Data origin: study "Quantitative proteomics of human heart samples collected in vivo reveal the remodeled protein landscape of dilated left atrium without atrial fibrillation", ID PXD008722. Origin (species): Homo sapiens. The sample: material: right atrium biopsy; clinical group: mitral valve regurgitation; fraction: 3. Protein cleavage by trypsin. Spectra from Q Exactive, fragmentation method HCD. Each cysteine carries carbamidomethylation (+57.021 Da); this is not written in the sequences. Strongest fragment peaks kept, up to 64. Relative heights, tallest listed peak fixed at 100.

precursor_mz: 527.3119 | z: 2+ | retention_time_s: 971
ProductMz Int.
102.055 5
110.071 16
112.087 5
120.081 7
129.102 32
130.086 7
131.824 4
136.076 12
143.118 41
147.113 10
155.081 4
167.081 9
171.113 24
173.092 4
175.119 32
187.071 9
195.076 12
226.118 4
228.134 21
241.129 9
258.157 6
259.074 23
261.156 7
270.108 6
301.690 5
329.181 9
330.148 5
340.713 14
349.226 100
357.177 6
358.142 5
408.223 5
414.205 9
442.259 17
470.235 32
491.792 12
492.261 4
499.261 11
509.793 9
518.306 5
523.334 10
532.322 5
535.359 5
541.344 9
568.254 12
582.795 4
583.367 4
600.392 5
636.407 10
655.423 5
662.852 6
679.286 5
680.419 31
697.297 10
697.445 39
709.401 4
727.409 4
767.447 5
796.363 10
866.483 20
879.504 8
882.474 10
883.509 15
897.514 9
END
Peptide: AVGEPGLVRR
Confidence: 99%
Modified residues: none | Theoretical neutral mass: 1052.6091 Da | Mass error: +0.2 ppm | Matched intensity: 54% | Cleavages seen: 6 of 9 | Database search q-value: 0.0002 | Protein: Striated muscle preferentially expressed protein kinase (SPEG, Q15772) | Species: Homo sapiens | Measured neutral mass: 1052.609 Da | Order taken from the database: G6-R9
Labelled peaks:
  175.119 y1
  600.392 y5
  697.445 y6
  349.226 y6^2+
  883.509 y8
  442.259 y8^2+
  491.792 y9^2+
  171.113 b2
  228.134 b3
  357.177 b4
  879.504 b9
  583.367 y5-NH3
  680.419 y6-NH3
  340.713 y6-NH3^2+
  866.483 y8-NH3
  143.118 a2
  329.181 a4
  518.306 prec-H2O^2+
  155.081 internal PG
  187.071 internal GE
  523.334 internal PGLVR
  102.055 imm E
  112.087 imm R-NH3